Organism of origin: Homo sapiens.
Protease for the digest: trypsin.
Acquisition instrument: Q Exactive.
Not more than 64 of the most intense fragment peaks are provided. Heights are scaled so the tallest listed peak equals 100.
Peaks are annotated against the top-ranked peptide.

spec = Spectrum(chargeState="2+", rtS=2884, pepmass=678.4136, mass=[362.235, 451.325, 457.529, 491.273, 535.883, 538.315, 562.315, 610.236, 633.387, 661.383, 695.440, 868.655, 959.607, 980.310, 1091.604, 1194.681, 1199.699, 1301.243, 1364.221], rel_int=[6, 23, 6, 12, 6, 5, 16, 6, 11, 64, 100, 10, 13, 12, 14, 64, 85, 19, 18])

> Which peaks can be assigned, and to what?
m/z 695.440: y3
m/z 362.235: b1
m/z 491.273: b2
m/z 562.315: b3
m/z 661.383: b4
m/z 633.387: a4

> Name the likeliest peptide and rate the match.
(tmtpro)-GEAVPFK(tmtpro) 0.95

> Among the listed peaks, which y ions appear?
y3.

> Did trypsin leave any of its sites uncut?
None present.

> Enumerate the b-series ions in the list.
b1, b2, b3 and b4.